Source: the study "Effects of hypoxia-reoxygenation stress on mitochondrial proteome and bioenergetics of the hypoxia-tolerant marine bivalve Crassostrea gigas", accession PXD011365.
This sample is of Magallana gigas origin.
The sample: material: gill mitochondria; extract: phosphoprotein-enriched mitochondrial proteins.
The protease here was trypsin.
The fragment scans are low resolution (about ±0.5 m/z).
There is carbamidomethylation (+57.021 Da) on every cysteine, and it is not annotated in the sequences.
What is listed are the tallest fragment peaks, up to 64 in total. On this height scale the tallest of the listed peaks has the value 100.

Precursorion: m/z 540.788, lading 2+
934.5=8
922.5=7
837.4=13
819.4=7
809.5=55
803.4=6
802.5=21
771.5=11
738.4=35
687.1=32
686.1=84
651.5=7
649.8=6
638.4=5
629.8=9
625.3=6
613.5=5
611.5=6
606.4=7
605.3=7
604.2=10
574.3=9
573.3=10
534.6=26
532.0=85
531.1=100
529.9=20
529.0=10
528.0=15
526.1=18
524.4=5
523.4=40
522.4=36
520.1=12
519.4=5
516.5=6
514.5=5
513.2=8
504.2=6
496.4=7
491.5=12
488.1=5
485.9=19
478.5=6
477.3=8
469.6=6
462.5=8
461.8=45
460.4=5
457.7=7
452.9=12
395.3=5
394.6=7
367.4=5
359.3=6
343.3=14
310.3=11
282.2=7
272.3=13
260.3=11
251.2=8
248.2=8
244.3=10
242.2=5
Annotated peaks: [(244.3, "a3"), (272.3, "b3"), (310.3, "y2"), (343.3, "b4"), (461.8, "y8++"), (523.4, "y4"), (524.4, "y4 iso1"), (651.5, "y5"), (738.4, "y6"), (771.5, "b8"), (809.5, "y7"), (922.5, "y8"), (934.5, "b9")]
ID: SAIASQNVYK 99%
Modifications: none | Monoisotopic mass: 1079.5611 Da | Order not fixed by the main ion series: S1-A2, N7-V8